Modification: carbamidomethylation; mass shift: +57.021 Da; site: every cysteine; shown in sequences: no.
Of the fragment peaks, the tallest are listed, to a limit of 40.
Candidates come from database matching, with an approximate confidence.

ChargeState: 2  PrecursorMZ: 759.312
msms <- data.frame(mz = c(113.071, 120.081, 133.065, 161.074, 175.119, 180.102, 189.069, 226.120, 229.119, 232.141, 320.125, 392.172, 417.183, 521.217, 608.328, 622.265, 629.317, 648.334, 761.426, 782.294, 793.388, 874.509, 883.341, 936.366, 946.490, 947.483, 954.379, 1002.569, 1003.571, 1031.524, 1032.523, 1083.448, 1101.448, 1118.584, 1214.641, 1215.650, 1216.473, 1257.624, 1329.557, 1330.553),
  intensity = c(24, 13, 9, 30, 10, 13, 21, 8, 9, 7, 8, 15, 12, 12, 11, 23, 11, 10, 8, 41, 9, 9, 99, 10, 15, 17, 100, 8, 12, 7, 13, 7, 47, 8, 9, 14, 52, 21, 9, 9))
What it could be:
1. GMLDFATCTECGR (prob. 0.99)
Chemical formula: C60H96N18O22S3 | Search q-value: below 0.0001 | Observed mass: 1516.609 Da
Annotated peaks:
954.38,y8
883.34,y7
1216.47,y10
1101.45,y9
782.29,y6
161.07,a2
622.27,y5
189.07,b2
392.17,y3
120.08,imm F
417.18,b4
521.22,y4
936.37,y8-H2O
175.12,y1
1330.55,y11 M+1
229.12,int. LD
1329.56,y11
232.14,y2

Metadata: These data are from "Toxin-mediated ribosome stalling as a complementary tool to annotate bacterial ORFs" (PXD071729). The analysed material came from Mycobacterium tuberculosis H37Rv. Proteins were cut into peptides with trypsin. The instrument in this experiment was Orbitrap Eclipse.